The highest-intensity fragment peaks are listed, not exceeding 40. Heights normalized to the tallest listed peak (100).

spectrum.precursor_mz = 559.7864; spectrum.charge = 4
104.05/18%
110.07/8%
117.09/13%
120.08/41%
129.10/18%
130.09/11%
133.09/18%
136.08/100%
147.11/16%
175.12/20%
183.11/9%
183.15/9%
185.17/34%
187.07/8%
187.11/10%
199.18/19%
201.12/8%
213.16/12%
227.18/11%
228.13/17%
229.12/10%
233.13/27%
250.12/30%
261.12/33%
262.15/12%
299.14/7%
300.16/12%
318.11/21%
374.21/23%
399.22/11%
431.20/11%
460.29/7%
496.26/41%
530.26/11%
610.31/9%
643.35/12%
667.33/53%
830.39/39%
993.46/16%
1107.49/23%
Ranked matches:
1. VLDAMLPYLINYYGNPHSR (secure, 99%)
Modifications: none | Theoretical neutral mass: 2235.1147 Da | Precursor mass error: +0.8 ppm | Backbone bonds with an ion: 12 of 18 | Organism: Homo sapiens | Precursor neutral mass: 2235.116 Da | Residues the ladder does not order: V1-L2, D3-A4, P7-I10, P16-H17
Fragment assignments:
104.05/18% [Imm-M]
110.07/8% [Imm-H]
117.09/13% [none]
120.08/41% [none]
129.10/18% [none]
130.09/11% [none]
133.09/18% [none]
136.08/100% [Imm-Y]
147.11/16% [none]
175.12/20% [y1]
183.11/9% [none]
183.15/9% [none]
185.17/34% [a2]
187.07/8% [DA internal]
187.11/10% [none]
199.18/19% [LI-CO internal]
201.12/8% [LD-CO internal]
213.16/12% [b2]
227.18/11% [LI internal]
228.13/17% [IN internal]
229.12/10% [LD internal]
233.13/27% [PY-CO internal]
250.12/30% [none]
261.12/33% [PY internal]
262.15/12% [y2]
299.14/7% [none]
300.16/12% [LDA internal]
318.11/21% [DAM internal]
374.21/23% [LPY internal]
399.22/11% [b4]
431.20/11% [LDAM internal]
460.29/7% [none]
496.26/41% [y4]
530.26/11% [b5]
610.31/9% [y5]
643.35/12% [b6]
667.33/53% [y6]
830.39/39% [y7]
993.46/16% [y8]
1107.49/23% [y9]

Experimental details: Sample organism: Homo sapiens. The sample: material: ejaculated spermatozoa. Enzyme used for proteolysis: trypsin. Fragmentation mode: HCD.